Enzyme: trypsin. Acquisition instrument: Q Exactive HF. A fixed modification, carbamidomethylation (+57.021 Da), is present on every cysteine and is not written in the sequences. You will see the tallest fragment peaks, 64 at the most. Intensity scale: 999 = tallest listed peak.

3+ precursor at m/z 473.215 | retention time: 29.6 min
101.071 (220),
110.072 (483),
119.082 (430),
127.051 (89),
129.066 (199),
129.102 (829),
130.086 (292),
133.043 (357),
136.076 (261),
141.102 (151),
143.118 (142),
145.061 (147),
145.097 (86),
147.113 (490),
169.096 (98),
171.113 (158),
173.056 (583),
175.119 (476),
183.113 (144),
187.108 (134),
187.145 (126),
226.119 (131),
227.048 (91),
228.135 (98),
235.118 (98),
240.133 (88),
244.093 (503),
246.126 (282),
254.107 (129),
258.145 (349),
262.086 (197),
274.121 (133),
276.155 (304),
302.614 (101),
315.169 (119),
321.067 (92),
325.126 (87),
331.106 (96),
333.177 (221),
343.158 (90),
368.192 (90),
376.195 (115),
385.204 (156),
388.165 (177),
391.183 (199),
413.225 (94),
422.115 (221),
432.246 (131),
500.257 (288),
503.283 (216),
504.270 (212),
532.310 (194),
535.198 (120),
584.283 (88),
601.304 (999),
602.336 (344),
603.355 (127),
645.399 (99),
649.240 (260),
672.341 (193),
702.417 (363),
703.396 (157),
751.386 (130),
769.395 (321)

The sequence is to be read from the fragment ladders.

The precursor has m/z 473.215 and charge 3+, which gives a neutral mass of 1416.623 Da.

y ions read from the C-terminal end; the starting point is water plus a proton (19.018):
y1 175.119: +156.101 = R
y3 413.225: +238.106 = a gap (could be H + T, in either order)
y4 500.257: +87.032 = S
y5 601.304: +101.047 = T
y6 672.341: +71.037 = A
y7 769.395: +97.054 = P
Remainder from the last y ion to MH+: 648.24 = an open gap

b ladder as read from the N-terminus, with a proton (1.007) as the base:
b2 262.086: +261.079 = a gap (could be C(+57.02) + T, or M(+15.99) + N, in either order)
b3 422.115: +160.029 = C(+57.02)
b4 535.198: +113.083 = L/I
b5 649.240: +114.042 = N

Reading, N- to C-terminus: <261.079>CLNPATS<238.106>R (unresolved stretches are given as masses). Leu and Ile weigh the same, so both are written L.

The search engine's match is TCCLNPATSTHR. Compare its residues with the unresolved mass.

TC[+57.0215] accounts for the 261.079 gap (calc. 261.078).
TH accounts for the 238.106 gap (calc. 238.107).
Peptide mass: 1416.624 Da (calculated).

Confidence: 99%
Labelled peaks:
- 601.304: y5
- 110.072: imm(H)
- 175.119: y1
- 133.043: imm(C(cam))
- 769.395: y7
- 500.257: y4
- 649.240: b5
- 422.115: b3
- 262.086: b2
- 672.341: y6
- 388.165: internal-CLN
- 385.204: y7++
- 751.386: y7-H2O
- 535.198: b4
- 376.195: y7-H2O++
- 413.225: y3
- 584.283: y5-NH3